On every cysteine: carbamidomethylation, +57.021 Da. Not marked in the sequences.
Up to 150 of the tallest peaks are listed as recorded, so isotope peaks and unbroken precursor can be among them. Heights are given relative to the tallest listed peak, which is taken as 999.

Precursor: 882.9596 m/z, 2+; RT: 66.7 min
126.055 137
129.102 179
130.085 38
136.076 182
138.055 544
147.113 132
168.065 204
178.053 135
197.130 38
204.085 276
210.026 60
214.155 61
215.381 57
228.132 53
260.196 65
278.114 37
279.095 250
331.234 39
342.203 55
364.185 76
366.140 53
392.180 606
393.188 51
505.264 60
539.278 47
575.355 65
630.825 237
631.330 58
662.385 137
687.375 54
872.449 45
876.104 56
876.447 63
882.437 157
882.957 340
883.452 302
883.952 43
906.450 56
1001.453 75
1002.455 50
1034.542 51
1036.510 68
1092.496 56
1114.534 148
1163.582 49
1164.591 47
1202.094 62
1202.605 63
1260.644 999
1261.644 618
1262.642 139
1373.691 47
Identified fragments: 129.10 y1-H2O | 130.09 y1-NH3 | 136.08 immonium Y | 147.11 y1 | 260.20 y2 | 279.10 b2 | 331.23 y3 | 342.20 int N(deam)IL | 364.19 a3 | 392.18 b3 | 505.26 b4 | 575.36 y5 | 630.83 y11++ | 631.33 y11++ M+1 | 662.39 y6 | 687.38 y12++ | 882.96 precursor++ | 883.45 precursor++ M+1 | 883.95 precursor++ M+2 | 906.45 y8 | 1034.54 y9 | 1163.58 y10 | 1164.59 y10 M+1 | 1260.64 y11 | 1261.64 y11 M+1 | 1262.64 y11 M+2
Candidate peptides:
1. YN(deam)ILPEKEDSPFALK (confidence 0.98)
Explained intensity: 65% | Bonds covered: 11 of 14 | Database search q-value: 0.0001 | From protein: Pregnancy zone protein (PZP, P20742) | Location: 1336-1350 | Neutral mass: 1763.905 Da | Order not fixed by the main ion series: Y1-N2, E8-D9, P11-F12

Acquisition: The sample analysed here came from Homo sapiens. Sample details: material: depleted plasma; treatment: adalimumab; clinical group: axial spondyloarthritis, responder. The protein sample was treated with trypsin for digestion. The mass spectrometer was Q Exactive HF.